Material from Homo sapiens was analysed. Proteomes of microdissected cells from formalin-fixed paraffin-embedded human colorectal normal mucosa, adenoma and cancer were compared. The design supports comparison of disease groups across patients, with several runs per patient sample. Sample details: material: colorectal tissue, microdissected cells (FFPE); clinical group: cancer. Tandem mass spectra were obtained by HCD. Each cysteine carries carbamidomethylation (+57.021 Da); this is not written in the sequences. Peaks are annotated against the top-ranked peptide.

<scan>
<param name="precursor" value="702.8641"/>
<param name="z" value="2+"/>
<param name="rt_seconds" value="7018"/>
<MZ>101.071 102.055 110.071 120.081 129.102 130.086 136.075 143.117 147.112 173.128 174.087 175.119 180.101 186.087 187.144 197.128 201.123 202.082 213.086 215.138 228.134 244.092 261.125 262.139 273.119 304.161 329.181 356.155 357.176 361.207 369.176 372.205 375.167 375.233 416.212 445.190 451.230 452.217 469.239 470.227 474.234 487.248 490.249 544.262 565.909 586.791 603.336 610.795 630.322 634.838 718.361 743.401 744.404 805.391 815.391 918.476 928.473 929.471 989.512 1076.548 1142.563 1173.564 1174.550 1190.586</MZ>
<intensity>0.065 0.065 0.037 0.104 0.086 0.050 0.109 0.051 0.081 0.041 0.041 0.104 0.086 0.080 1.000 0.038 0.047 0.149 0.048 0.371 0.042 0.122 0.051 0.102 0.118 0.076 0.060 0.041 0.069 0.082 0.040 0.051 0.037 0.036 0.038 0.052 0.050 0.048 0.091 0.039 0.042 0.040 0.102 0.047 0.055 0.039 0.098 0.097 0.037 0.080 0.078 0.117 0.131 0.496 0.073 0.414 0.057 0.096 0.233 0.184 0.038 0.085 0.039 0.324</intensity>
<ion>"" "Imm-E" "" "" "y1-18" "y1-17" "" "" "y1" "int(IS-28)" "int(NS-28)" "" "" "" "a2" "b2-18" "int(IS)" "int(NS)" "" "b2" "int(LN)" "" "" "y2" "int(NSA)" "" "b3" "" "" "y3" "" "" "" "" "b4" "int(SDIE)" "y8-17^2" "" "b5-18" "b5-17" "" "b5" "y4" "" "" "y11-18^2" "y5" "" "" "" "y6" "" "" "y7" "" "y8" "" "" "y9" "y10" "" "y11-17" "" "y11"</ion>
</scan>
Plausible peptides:
* TLNSAISDIEVDK	99%
Chemical formula: C59H101N15O24 | Theoretical neutral mass: 1403.7144 Da | Precursor mass error: -0.5 ppm | Explained intensity: 69% | Protein's organism: Homo sapiens | Neutral mass: 1403.714 Da